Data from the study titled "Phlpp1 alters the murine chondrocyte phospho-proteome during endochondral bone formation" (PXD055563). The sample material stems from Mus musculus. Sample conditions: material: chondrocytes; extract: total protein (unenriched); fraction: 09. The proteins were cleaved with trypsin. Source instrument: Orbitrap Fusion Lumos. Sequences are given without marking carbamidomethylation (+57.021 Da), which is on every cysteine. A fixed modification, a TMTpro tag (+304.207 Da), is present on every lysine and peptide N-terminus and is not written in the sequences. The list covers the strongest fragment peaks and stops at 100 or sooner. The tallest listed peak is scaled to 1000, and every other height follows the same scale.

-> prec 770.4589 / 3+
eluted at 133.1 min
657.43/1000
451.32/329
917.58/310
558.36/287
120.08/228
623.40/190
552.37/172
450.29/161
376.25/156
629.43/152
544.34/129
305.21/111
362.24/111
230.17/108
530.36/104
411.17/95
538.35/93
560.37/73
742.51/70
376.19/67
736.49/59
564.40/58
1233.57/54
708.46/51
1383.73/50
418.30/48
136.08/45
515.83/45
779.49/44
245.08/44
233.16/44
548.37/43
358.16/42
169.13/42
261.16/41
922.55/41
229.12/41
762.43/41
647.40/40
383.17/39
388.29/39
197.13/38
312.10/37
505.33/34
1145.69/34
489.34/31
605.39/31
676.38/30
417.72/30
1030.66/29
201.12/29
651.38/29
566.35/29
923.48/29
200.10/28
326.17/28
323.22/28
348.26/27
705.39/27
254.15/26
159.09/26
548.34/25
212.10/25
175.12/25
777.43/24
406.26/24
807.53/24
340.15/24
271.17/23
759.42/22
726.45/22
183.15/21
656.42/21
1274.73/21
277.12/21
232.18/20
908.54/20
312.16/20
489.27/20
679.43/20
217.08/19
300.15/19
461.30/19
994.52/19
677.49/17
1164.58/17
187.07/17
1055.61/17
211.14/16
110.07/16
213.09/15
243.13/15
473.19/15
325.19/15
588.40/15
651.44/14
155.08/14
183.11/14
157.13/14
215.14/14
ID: APAIIFIDEIDAIATK
Reliability: very strong
Modifications: only the fixed ones
Molecular formula: C95[13C]14H179N19[15N]4O30
Calculated mass: 2308.3539 Da
Error: +0.4 ppm
Matched intensity: 56%
Backbone bonds with an ion: 13 of 15
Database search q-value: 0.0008
Protein match: 26S proteasome regulatory subunit 6B (Psmc4, P54775)
Organism: Mus musculus
Specificity: one end was not made by the enzyme
Residues whose order the peaks leave open: P2-A3, I5-F6
Assigned peaks:
  120.08 immonium F
  187.07 internal DA
  201.12 internal ID-CO
  215.14 internal EI-CO
  217.08 internal DE-CO
  229.12 internal ID
  233.16 internal IF-CO
  243.13 internal EI
  245.08 internal DE
  261.16 internal IF
  300.15 internal IDA
  305.21 cleaved tag
  340.15 internal IDE-H2O
  348.26 a1
  358.16 internal IDE
  376.19 internal FID
  376.25 b1
  451.32 y1
  473.19 internal DEID
  489.27 internal IFID
  544.34 b3
  552.37 y2
  605.39 y3-H2O
  623.40 y3
  629.43 a4
  657.43 b4
  736.49 y4
  807.53 y5
  917.58 b6
  922.55 y6
  1030.66 b7
  1145.69 b8
  1274.73 b9